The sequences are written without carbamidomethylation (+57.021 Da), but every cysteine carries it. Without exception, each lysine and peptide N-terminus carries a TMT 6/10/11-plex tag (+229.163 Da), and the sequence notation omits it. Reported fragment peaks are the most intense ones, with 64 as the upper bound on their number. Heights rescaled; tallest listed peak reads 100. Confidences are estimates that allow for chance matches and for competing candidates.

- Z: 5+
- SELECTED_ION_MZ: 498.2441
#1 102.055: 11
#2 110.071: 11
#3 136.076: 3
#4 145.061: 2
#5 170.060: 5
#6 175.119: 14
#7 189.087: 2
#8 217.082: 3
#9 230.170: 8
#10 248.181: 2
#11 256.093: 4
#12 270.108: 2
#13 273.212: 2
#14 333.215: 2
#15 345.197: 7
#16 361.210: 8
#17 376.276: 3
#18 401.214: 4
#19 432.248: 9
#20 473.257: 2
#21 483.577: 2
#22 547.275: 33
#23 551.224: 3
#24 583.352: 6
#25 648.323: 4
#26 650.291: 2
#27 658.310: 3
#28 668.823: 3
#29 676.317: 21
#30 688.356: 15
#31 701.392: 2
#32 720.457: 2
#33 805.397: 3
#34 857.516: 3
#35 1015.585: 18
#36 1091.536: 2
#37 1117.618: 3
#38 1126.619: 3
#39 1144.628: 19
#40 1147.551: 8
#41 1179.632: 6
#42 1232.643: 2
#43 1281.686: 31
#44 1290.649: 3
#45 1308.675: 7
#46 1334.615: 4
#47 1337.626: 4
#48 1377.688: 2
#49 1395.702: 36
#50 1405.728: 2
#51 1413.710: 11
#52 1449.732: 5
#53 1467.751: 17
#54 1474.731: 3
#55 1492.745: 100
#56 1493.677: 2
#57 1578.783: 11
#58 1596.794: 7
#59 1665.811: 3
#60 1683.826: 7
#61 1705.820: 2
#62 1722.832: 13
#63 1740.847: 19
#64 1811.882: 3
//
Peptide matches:
  MADEAGSEADHEGTHSTKR (confidence 99%)
Elemental formula: C95[13C]8H165N29[15N]2O38S | Backbone bonds with an ion: 14 of 18 | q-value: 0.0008 | Protein's organism: Homo sapiens | Observed mass: 2486.184 Da
Labelled peaks: y1 175.119, y4 720.457, y5 857.516, y7 1015.585, y8 1144.628, y9 1281.686, y11 1467.751, y12 1596.794, y13 1683.826, y14 1740.847, y15 1811.882, b1 361.210, b2 432.248, b3 547.275, b4 676.317, y8-H2O 1126.619, y11-H2O 1449.732, y12-H2O 1578.783, y13-H2O 1665.811, y14-H2O 1722.832, b4-H2O 658.310, a1 333.215, a4 648.323, int. GS 145.061, int. ST 189.087, int. SE 217.082, imm E 102.055, imm H 110.071, cleaved tag 230.170

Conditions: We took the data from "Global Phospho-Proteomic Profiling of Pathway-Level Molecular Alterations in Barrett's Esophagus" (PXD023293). Species of origin: Homo sapiens. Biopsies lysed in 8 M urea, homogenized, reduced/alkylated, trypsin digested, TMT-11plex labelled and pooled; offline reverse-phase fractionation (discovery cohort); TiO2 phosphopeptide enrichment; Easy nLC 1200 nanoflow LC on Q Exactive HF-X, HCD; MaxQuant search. Experimental condition: material: esophageal biopsy; multiplexed: Barrett's esophagus, paired adjacent normal and non-Barrett's control biopsies. Digestion enzyme: trypsin. Spectra were acquired on Q Exactive HF-X. The peak lists were processed by MaxQuant, which moves fragments of known charge to their 1+ m/z.